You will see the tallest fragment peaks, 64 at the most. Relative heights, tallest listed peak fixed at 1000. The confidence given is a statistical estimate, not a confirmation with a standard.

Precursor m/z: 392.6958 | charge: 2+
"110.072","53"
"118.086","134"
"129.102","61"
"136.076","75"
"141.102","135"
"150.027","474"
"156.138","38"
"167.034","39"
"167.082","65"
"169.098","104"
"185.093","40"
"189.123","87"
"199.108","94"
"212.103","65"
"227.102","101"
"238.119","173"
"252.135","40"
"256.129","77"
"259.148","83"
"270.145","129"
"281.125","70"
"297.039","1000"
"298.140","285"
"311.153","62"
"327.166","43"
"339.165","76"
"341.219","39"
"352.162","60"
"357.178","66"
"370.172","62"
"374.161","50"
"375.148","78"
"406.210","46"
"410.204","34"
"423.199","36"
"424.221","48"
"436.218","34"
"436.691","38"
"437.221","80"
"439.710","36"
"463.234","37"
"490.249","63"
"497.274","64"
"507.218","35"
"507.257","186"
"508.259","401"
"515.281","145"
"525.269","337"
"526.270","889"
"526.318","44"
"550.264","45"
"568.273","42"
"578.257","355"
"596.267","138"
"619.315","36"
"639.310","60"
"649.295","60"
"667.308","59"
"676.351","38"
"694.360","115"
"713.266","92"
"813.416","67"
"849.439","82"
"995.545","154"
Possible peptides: {"PEAPGGSAV": 0.75, "APEPNSAV": 0.20}
Another sequence also explains some of the peaks.
Observed mass: 783.377 Da
Assignments, assuming the first: 118.086 y1 | 189.123 y2 | 199.108 a2 | 227.102 b2 | 270.145 a3 | 298.140 b3 | 568.273 a7 | 578.257 b7-H2O | 596.267 b7 | 639.310 a8 | 649.295 b8-H2O | 667.308 b8

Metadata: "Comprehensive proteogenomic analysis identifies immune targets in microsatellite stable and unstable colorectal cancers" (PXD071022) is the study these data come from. Sample origin: Homo sapiens. A protease was not used on the sample before the peptides were measured. Measured on Orbitrap Ascend.